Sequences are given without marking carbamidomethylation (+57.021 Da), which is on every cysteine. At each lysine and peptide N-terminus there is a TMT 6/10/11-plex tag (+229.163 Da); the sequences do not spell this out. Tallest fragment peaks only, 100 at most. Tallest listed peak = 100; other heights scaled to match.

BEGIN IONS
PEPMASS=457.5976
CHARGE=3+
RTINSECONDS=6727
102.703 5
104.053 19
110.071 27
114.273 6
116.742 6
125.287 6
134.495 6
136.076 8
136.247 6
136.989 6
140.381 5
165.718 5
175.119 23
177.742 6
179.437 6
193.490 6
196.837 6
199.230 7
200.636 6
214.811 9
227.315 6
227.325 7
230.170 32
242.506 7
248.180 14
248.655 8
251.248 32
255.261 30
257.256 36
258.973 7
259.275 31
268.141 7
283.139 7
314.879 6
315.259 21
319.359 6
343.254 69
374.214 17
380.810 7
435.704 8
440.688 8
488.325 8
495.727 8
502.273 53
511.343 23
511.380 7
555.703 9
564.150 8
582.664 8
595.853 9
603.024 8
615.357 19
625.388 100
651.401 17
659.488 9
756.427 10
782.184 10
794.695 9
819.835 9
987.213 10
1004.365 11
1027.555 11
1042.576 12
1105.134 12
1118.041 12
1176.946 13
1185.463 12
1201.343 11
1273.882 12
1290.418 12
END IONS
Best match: LPANMLQAQR, 0.99
Mods: only the fixed ones; Molecular formula: C56[13C]4H104N17[15N]O16S; Theoretical neutral mass: 1369.7703 Da; Intensity explained: 39%; Backbone bonds with an ion: 7 of 9; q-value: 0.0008; Protein: 6-phosphogluconate dehydrogenase, decarboxylating (MGAL_10B021916, A0A8B6H4C2); Location: 484-493; Protein's organism: Mytilus galloprovincialis
Matched peaks:
y1 +R: 175.119
y3 +AQ: 374.214
y4 +Q: 502.273
y5 +L: 615.357
b1 +L: 343.254
b3 +PA: 511.343
b4 +N: 625.388
b5 +M: 756.427
a1: 315.259
int(PAN): 283.139
imm(M): 104.053
cleaved tag: 230.170

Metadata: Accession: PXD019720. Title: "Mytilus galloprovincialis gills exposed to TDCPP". The sample was obtained from Mytilus galloprovincialis. Cleavage enzyme: trypsin. The mass spectrometer was LTQ Orbitrap Elite.